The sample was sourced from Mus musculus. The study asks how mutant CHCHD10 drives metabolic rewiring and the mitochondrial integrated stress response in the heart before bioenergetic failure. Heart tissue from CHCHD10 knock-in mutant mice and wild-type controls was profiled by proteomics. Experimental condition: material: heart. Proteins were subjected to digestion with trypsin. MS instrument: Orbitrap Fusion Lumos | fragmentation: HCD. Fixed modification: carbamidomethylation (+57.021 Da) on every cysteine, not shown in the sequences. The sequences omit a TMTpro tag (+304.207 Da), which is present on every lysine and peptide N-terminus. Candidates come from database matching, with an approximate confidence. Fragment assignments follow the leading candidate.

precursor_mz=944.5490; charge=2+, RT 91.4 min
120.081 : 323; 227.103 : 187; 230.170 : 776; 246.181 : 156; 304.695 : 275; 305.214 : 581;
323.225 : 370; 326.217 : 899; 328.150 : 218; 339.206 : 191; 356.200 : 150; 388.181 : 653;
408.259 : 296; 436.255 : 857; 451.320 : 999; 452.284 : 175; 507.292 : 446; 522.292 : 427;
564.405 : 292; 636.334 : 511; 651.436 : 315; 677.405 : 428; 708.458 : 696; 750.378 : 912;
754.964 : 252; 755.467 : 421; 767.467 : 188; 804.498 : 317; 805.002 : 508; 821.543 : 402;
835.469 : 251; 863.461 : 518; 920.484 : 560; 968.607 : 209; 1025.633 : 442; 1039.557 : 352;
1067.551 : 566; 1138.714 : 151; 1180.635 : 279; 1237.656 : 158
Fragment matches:
y1+ +K: 451.32
y2+ +L: 564.41
y3+ +S: 651.44
y4+ +G: 708.46
y5+ +L: 821.54
y6+ +F: 968.61
y7+ +G: 1025.63
y8+ +L: 1138.71
b1+ +M: 436.26
b2+ +A: 507.29
b3+ +E: 636.33
b4+ +N: 750.38
b5+ +L: 863.46
b6+ +G: 920.48
b7+ +F: 1067.55
b8+ +L: 1180.64
b9+ +G: 1237.66
a1+: 408.26
a5+: 835.47
a7+: 1039.56
immonium F: 120.08
cleaved tag: 305.21
Call: MAENLGFLGSLK (99%)
Modified residues: only the fixed ones
Molecular formula: C73[13C]14H144N16[15N]4O23S
Calculated monoisotopic mass: 1887.0785 Da
Precursor mass error: +2.6 ppm
Explained intensity: 61%
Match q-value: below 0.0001
Protein match: Succinate--CoA ligase [GDP-forming] subunit beta, mitochondrial (Suclg2, Q9Z2I8)
Location: 208-219
Species: Mus musculus
Order not fixed by the main ion series: none